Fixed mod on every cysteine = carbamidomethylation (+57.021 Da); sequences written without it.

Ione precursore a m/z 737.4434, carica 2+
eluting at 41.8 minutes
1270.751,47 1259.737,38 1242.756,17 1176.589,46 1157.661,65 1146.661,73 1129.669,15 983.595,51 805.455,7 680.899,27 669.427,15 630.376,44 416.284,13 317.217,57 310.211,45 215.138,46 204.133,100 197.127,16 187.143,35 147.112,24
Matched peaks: 147.11 = y1, 187.14 = a2, 197.13 = b2-H2O, 204.13 = y2, 215.14 = b2, 310.21 = b3-H2O, 317.22 = y3, 416.28 = y4, 630.38 = y12++, 669.43 = y7, 680.90 = y13++, 805.46 = b7, 983.60 = y10, 1129.67 = a11, 1146.66 = y11, 1157.66 = b11, 1242.76 = a12, 1259.74 = y12, 1270.75 = b12
Putative peptide: ITIYSARPGVVIGK, probability 99%
Calculated mass: 1472.8715 Da
Precursor mass error: +0.5 ppm
Share of listed intensity explained: 94%
Measured neutral mass: 1472.872 Da
Order not shown by the fragments: S5-R7, P8-V10

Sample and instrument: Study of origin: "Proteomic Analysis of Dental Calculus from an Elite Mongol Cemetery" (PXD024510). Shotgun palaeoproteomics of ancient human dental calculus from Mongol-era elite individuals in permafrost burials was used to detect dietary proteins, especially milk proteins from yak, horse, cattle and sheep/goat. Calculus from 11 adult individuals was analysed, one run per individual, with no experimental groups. Peptides were produced with trypsin as the protease.